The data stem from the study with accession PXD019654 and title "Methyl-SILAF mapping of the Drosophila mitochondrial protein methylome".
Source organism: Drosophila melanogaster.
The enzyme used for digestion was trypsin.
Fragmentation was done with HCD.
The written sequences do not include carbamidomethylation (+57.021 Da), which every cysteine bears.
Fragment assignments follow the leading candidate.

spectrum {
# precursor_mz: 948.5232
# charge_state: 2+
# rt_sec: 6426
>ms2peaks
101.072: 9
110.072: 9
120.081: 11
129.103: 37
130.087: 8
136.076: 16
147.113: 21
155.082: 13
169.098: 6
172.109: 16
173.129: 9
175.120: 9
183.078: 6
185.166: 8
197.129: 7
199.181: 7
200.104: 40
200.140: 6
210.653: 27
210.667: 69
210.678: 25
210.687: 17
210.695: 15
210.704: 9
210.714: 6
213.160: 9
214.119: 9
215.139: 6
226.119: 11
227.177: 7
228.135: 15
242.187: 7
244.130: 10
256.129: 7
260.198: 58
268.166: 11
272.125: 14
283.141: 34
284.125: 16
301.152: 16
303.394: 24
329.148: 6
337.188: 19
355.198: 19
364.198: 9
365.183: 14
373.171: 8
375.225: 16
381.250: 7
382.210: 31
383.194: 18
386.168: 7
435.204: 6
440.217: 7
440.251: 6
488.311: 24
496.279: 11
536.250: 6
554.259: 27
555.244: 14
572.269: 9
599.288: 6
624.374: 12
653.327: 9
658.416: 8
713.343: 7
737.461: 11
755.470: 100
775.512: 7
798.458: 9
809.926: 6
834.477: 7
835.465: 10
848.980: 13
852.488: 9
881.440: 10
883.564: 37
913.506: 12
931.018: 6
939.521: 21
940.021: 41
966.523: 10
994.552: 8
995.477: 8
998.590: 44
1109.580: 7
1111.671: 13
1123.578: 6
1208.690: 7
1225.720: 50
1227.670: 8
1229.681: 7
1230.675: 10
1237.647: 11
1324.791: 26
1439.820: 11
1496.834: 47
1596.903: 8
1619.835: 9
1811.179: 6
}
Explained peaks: y1 147.113, y2 260.198, y3 375.225, y4 488.311, y6 658.416, y7 755.470, y8 883.564, y9 998.590, y10 1111.671, y11 1225.720, y12 1324.791, y13 1439.820, y14 1496.834, y15 2+ 798.458, y16 2+ 848.980, b2 200.104, b3 301.152, b6 572.269, y1-H2O 129.103, y1-NH3 130.087, y2-H2O 242.187, y7-H2O 737.461, y11-NH3 1208.690, b2-NH3 183.078, b3-H2O 283.141, b3-NH3 284.125, b4-H2O 382.210, b4-NH3 383.194, b5-NH3 440.217, b6-H2O 554.259, b6-NH3 555.244, b7-H2O 653.327, b9-NH3 881.440, b10-H2O 995.477, b11-H2O 1123.578, b16-NH3 1619.835, b16-H2O 2+ 809.926, a1 101.072, a2 172.109, prec-H2O 2+ 939.521, prec-NH3 2+ 940.021, internal-PG 155.082, internal-IL-CO 199.181, internal-NI-CO 200.140, internal-VN 214.119, internal-IL 227.177, internal-NI 228.135, internal-DK 244.130, internal-PGI 268.166, internal-VGD 272.125, internal-DVN 329.148, internal-TVGD 373.171, internal-PGIL 381.250, internal-GDVN 386.168, internal-PGILD 496.279
Interpretation: QATVGDVNIDKPGILDLK (90%)
PTMs: none
Chemical formula: C83H142N22O28
Theoretical neutral mass: 1895.0364 Da
Precursor error: -2.4 ppm
Source protein: Acyl-CoA binding protein 4 (Acbp4, Q9VS20)
Protein positions: 32-49
Stretches of unproven order: Q1-A2, G13-I14